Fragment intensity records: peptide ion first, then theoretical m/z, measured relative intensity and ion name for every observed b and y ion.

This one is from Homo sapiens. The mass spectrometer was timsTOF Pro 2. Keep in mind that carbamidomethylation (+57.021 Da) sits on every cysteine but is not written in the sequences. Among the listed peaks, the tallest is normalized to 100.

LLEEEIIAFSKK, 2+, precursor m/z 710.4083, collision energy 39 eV
(227.175,69%) "b2" | (356.218,26%) "b3" | (362.240,30%) "y3" |
(485.261,61%) "b4" | (509.308,81%) "y4" | (580.345,100%) "y5" |
(614.303,32%) "b5" | (693.429,60%) "y6" | (727.387,43%) "b6" |
(806.513,62%) "y7" | (935.556,69%) "y8" | (1058.577,36%) "b9" |
(1064.599,60%) "y9" | (1193.641,56%) "y10"

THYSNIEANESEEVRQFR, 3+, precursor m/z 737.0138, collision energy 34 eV
(239.114,68%) "b2" | (402.177,62%) "b3" | (489.209,25%) "b4" |
(647.313,60%) "y10^2" | (705.415,41%) "y5" | (716.336,38%) "b6" |
(747.353,25%) "y12^2" | (803.895,100%) "y13^2" | (860.916,51%) "y14^2" |
(904.432,41%) "y15^2" | (985.964,63%) "y16^2"

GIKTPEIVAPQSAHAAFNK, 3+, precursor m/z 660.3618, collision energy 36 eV
(299.208,65%) "b3" | (370.221,100%) "b7^2" | (400.255,83%) "b4" |
(408.224,90%) "y3" | (479.261,50%) "y4" | (535.773,60%) "y10^2" |
(571.291,69%) "y11^2" | (611.346,39%) "b12^2" | (677.367,15%) "y13^2" |
(687.357,65%) "y6" | (739.435,65%) "b7" | (750.912,73%) "b15^2" |
(790.415,94%) "y15^2" | (838.503,48%) "b8" | (840.939,47%) "y16^2" |
(845.426,30%) "y8" | (904.986,48%) "y17^2" | (909.540,49%) "b9" |
(1070.538,68%) "y10" | (1141.575,43%) "y11" | (1240.643,31%) "y12" |
(1353.727,44%) "y13"

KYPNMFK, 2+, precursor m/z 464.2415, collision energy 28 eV
(294.181,100%) "y2" | (425.222,36%) "y3" | (539.265,74%) "y4" |
(634.302,49%) "b5" | (636.317,69%) "y5" | (781.370,42%) "b6" |
(799.381,46%) "y6"

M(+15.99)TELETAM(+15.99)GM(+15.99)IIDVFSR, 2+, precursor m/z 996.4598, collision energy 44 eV
(262.151,81%) "y2" | (378.133,80%) "b3" | (409.219,100%) "y3" |
(491.217,93%) "b4" | (508.288,58%) "y4" | (620.260,50%) "b5" |
(623.315,33%) "y5" | (721.307,34%) "b6" | (736.399,45%) "y6" |
(792.344,55%) "b7" | (849.483,28%) "y7" | (939.380,26%) "b8" |
(996.401,50%) "b9" | (996.518,75%) "y8" | (1053.540,57%) "y9" |
(1200.575,49%) "y10" | (1256.521,49%) "b11" | (1271.612,75%) "y11" |
(1369.605,11%) "b12" | (1372.660,30%) "y12" | (1501.703,37%) "y13" |
(1583.700,11%) "b14"

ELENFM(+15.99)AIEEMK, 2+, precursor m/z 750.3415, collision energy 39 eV
(486.219,44%) "b4" | (536.238,88%) "y4" | (720.360,100%) "y6" |
(1014.463,35%) "y8" | (1128.506,48%) "y9" | (1257.549,22%) "y10"